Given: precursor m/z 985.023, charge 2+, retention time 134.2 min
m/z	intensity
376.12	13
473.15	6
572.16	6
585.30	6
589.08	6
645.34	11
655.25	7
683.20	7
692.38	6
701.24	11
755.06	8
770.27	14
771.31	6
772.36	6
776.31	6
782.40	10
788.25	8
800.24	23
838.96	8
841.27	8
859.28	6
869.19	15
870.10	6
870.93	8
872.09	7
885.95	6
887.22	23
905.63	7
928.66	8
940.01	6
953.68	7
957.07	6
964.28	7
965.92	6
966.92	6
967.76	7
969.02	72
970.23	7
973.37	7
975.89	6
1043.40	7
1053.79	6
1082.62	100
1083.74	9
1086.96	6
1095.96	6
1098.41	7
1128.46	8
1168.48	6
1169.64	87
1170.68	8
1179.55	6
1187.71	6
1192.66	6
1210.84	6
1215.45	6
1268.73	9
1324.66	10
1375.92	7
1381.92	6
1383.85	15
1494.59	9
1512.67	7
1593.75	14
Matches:
#1 VEEVEDVSPGPWGLVK[TMT6plex] | 0.99
Calculated monoisotopic mass: 1968.0407 Da; Protein: Synemin (SYNM, O15061); Residues: 770-785; Protein's organism: Homo sapiens; Observed mass: 1968.031 Da
Peaks accounted for:
376.12	13	y1
473.15	6	?
572.16	6	?
585.30	6	y9++
589.08	6	?
645.34	11	y4
655.25	7	?
683.20	7	b6-H2O
692.38	6	y11++
701.24	11	b6
755.06	8	?
770.27	14	?
771.31	6	?
772.36	6	a7
776.31	6	?
782.40	10	b7-H2O
788.25	8	?
800.24	23	b7
838.96	8	?
841.27	8	?
859.28	6	?
869.19	15	b8-H2O
870.10	6	b8-H2O iso1
870.93	8	y14++
872.09	7	?
885.95	6	?
887.22	23	b8
905.63	7	?
928.66	8	y6
940.01	6	?
953.68	7	?
957.07	6	?
964.28	7	?
965.92	6	?
966.92	6	?
967.76	7	?
969.02	72	?
970.23	7	?
973.37	7	?
975.89	6	?
1043.40	7	?
1053.79	6	?
1082.62	100	y8
1083.74	9	y8 iso1
1086.96	6	?
1095.96	6	?
1098.41	7	?
1128.46	8	?
1168.48	6	?
1169.64	87	y9
1170.68	8	y9 iso1
1179.55	6	?
1187.71	6	?
1192.66	6	?
1210.84	6	?
1215.45	6	?
1268.73	9	y10
1324.66	10	b12
1375.92	7	?
1381.92	6	?
1383.85	15	y11
1494.59	9	b14
1512.67	7	y12
1593.75	14	b15

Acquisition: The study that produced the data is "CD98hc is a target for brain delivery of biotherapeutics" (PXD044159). Sample source (organism): Homo sapiens. The enzyme used for digestion was trypsin. Recorded with CID fragmentation (instrument: Orbitrap Fusion). Fragments were measured at unit resolution, so match them within 0.5 m/z.